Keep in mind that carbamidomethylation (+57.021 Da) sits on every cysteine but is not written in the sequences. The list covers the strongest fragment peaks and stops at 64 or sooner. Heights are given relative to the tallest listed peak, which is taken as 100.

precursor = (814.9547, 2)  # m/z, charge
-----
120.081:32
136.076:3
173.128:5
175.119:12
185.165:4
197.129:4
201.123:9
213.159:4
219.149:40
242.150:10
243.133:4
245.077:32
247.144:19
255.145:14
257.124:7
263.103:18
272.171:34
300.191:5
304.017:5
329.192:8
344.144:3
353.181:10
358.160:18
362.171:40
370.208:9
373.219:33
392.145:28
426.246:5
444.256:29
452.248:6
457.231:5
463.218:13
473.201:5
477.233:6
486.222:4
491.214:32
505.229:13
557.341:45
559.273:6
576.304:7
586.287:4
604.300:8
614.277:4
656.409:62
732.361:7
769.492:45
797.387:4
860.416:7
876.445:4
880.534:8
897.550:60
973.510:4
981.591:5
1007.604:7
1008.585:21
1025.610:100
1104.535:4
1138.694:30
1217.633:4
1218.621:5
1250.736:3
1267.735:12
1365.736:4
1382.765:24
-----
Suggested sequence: VFDEIQQIVLATPR, 0.99
Modified residues: none
Molecular formula: C74H121N19O22
Theoretical neutral mass: 1627.8934 Da
Mass error: +0.9 ppm
Bond coverage: 12 of 13
Observed mass: 1627.895 Da
Peaks accounted for: 120.081 [Imm-F]; 175.119 [y1]; 185.165 [internal-IV-CO]; 213.159 [internal-IV]; 219.149 [a2]; 242.150 [internal-IQ]; 243.133 [internal-EI]; 245.077 [internal-DE]; 247.144 [b2]; 255.145 [y2-NH3]; 257.124 [internal-QQ]; 263.103 [internal-FD]; 272.171 [y2]; 358.160 [internal-DEI]; 362.171 [b3]; 370.208 [internal-IQQ]; 373.219 [y3]; 392.145 [internal-FDE]; 426.246 [y4-H2O]; 444.256 [y4]; 463.218 [a4]; 473.201 [b4-H2O]; 486.222 [internal-DEIQ]; 491.214 [b4]; 505.229 [internal-FDEI]; 557.341 [y5]; 576.304 [a5]; 586.287 [b5-H2O]; 604.300 [b5]; 656.409 [y6]; 732.361 [b6]; 769.492 [y7]; 860.416 [b7]; 897.550 [y8]; 1007.604 [y9-H2O]; 1008.585 [y9-NH3]; 1025.610 [y9]; 1138.694 [y10]; 1267.735 [y11]; 1365.736 [y12-NH3]; 1382.765 [y12]

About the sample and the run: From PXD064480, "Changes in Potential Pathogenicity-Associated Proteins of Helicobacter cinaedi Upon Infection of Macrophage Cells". Organism of origin: Helicobacter cinaedi CCUG 18818 = ATCC BAA-847. The proteins had been digested by trypsin. Data acquired on Q Exactive HF.